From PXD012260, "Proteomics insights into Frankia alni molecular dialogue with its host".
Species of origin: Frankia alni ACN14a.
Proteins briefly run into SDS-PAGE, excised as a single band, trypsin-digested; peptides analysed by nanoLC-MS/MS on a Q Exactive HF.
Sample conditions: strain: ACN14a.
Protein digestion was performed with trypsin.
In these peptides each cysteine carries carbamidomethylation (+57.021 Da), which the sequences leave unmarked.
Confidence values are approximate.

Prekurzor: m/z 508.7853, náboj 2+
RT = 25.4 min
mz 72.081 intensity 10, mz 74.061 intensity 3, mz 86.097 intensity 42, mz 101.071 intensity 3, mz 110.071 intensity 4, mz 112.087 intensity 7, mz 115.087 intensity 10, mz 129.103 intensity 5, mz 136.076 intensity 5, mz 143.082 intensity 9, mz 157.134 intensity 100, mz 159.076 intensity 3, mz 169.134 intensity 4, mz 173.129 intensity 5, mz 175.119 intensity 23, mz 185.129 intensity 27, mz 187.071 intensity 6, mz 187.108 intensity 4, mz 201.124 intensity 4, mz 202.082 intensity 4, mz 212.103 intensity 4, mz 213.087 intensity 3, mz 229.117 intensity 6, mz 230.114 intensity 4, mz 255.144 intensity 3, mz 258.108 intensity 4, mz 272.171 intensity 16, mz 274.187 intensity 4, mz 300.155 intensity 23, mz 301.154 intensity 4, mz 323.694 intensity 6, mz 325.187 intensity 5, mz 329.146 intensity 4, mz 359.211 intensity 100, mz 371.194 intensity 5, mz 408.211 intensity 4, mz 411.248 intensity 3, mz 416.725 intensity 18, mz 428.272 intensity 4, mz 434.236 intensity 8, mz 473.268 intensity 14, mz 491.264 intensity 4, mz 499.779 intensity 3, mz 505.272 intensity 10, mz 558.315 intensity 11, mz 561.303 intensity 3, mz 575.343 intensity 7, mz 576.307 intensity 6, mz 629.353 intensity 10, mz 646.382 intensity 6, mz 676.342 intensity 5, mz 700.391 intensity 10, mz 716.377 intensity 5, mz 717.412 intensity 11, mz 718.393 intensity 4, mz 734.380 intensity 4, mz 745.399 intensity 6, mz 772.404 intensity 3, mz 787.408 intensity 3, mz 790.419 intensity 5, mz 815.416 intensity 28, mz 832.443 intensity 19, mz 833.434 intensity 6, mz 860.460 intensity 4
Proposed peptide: AIDAAFRPR, 99%
Molecular formula: C45H73N15O12
Precursor mass error: -0.3 ppm
Bonds covered: 8 of 8
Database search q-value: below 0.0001
Protein: Histidine triad (HIT) protein (FRAAL5105, Q0RFJ8)
Precursor neutral mass: 1015.556 Da
Order taken from the database: none
Assignments: 157.13 = a2 | 359.21 = y6++ | 86.10 = immonium L/I | 815.42 = y7-NH3 | 185.13 = b2 | 175.12 = y1 | 300.16 = b3 | 832.44 = y7 | 416.73 = y7++ | 272.17 = y2 | 473.27 = y8++ | 717.41 = y6 | 558.32 = y4-NH3 | 700.39 = y6-NH3 | 629.35 = y5-NH3 | 115.09 = AA-CO internal | 143.08 = AA internal | 575.34 = y4 | 112.09 = immonium R-NH3 | 323.69 = y5++ | 229.12 = ID internal | 646.38 = y5 | 745.40 = b7 | 187.07 = DA internal | 371.19 = b4 | 201.12 = ID-CO internal | 258.11 = DAA internal | 408.21 = y7-NH3++ | 428.27 = y3 | 159.08 = DA-CO internal | 499.78 = precursor-H2O++ | 255.14 = y2-NH3 | 411.25 = y3-NH3